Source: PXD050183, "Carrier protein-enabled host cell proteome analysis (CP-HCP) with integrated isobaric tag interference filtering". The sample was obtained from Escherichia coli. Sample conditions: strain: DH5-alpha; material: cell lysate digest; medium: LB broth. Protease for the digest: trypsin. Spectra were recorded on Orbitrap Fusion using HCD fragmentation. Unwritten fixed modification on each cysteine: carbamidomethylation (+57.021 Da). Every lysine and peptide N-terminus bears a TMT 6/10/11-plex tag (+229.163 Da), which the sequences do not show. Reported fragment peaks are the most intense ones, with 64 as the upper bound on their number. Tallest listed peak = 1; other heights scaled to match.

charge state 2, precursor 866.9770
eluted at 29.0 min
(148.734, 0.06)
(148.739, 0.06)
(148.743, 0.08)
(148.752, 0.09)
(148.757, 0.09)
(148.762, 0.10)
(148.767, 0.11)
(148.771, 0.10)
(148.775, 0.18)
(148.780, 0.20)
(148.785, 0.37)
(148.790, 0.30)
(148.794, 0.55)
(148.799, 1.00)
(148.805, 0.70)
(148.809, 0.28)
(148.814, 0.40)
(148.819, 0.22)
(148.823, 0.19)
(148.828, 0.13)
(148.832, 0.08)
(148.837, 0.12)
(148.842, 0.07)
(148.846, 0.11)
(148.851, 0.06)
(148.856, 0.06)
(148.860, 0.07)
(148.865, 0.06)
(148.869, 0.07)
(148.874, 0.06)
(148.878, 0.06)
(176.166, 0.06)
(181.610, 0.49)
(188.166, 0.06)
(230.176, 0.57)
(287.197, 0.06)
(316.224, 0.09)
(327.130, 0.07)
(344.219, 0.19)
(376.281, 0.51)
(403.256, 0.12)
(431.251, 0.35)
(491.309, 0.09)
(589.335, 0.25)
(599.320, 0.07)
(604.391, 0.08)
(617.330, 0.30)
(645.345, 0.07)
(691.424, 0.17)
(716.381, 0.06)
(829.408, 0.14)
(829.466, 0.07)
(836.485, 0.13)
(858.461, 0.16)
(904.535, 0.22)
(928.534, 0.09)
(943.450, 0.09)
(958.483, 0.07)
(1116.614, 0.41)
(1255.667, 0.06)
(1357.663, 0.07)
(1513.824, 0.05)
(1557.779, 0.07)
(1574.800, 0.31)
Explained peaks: {"376.281": "y1 +K", "491.309": "y2 +D", "604.391": "y3 +L", "691.424": "y4 +S", "904.535": "y6 +NV", "1116.614": "y8 +PD", "344.219": "b1 +N", "431.251": "b2 +S", "617.330": "b3 +W", "829.408": "b5 +PD", "943.450": "b6 +N", "1357.663": "b10", "599.320": "b3-H2O", "316.224": "a1", "403.256": "a2", "589.335": "a3", "858.461": "precursor-NH3²⁺", "327.130": "internal PDN"}
Putative IDs:
1. NSWPDNVSLDK, confident, 99%
PTMs: only the fixed ones; Molecular formula: C71[13C]8H123N17[15N]2O24; Monoisotopic mass: 1731.9197 Da; Cleavages seen: 9 of 10; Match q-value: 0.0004; Neutral mass: 1731.939 Da